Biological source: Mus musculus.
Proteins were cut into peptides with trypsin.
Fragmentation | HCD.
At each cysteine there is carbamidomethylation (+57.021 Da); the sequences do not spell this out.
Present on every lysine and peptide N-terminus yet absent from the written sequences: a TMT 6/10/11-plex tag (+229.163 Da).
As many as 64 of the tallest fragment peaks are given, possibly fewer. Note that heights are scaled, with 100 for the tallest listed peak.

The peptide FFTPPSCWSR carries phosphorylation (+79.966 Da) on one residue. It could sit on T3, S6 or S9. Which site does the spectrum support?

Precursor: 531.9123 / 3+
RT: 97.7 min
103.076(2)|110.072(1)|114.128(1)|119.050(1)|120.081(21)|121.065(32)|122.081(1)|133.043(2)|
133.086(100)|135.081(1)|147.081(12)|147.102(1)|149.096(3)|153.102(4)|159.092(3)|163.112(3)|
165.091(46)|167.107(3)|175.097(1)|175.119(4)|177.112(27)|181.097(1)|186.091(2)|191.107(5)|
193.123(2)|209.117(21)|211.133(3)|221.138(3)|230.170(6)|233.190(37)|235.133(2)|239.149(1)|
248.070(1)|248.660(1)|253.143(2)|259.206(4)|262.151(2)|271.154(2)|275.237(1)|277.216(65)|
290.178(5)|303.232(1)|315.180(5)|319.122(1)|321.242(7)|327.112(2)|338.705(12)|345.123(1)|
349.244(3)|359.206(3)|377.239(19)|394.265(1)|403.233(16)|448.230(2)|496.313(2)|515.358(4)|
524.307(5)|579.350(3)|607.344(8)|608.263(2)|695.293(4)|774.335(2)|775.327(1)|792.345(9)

The modification resides on T3; written in full, FFT[Phospho]PPSCWSR. Judged by y5 at 695.293 and y6 at 792.345, the fit is to T3 and not to S6. T3, not S9, is consistent with y4 at 608.263, y5 at 695.293 and y6 at 792.345.

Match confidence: very high
Explained peaks: 175.119 y1 +R, 262.151 y2 +S, 448.230 y3 +W, 608.263 y4 +C, 695.293 y5 +S, 792.345 y6 +P, 377.239 b1 +F, 524.307 b2 +F, 774.335 y6-H2O, 607.344 b3-H3PO4, 349.244 a1, 496.313 a2, 120.081 Imm-F, 133.043 Imm-C(cam), 159.092 Imm-W, 230.170 whole tag